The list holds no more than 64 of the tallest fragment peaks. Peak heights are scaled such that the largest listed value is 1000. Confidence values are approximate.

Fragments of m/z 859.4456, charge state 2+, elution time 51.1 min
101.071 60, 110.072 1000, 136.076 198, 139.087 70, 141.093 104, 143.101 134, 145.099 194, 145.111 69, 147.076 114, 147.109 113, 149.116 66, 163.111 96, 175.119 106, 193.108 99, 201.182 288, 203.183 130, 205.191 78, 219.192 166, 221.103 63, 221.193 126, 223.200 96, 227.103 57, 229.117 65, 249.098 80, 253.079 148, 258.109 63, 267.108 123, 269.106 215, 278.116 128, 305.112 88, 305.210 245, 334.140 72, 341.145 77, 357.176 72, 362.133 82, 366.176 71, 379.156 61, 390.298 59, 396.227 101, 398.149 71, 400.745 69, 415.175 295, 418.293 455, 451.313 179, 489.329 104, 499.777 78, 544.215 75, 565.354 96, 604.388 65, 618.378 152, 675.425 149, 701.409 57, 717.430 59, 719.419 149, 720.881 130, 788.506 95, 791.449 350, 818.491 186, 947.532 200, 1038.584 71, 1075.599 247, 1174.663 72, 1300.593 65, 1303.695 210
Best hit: (+304.21)-IAETVEQVEHMQ
Estimated confidence: 0.99
Next best: nothing close
Mods: an iTRAQ 8-plex tag on the N-terminus
Formula: C66[13C]7H120N19[15N]O25S
Calculated mass: 1716.8659 Da
Mass error: +6.2 ppm
Intensity explained: 54%
Bond coverage: 11 of 11
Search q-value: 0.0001
Protein's organism: Penaeus vannamei
Cleavage: one end was not made by the enzyme
Stretches of unproven order: none
Fragment assignments: 101.071 -> immonium Q | 110.072 -> immonium H | 147.076 -> y1 | 229.117 -> internal VE | 249.098 -> internal EH-H2O | 258.109 -> internal EQ | 267.108 -> internal EH | 269.106 -> internal HM | 278.116 -> y2 | 305.210 -> tag ion | 357.176 -> internal VEQ | 366.176 -> internal VEH | 390.298 -> a1 | 398.149 -> y3-NH3 | 415.175 -> y3 | 418.293 -> b1 | 489.329 -> b2 | 544.215 -> y4 | 618.378 -> b3 | 701.409 -> b4-H2O | 719.419 -> b4 | 720.881 -> b10²⁺ | 818.491 -> b5 | 947.532 -> b6 | 1075.599 -> b7 | 1174.663 -> b8 | 1300.593 -> y11 | 1303.695 -> b9

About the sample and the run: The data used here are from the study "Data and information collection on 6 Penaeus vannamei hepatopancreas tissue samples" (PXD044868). Biological source: Penaeus vannamei. Recorded for this sample: material: hepatopancreas; treatment: white spot syndrome virus infection; time: 12 h post infection. Protease for the digest: trypsin. The peptides were measured on Q Exactive HF.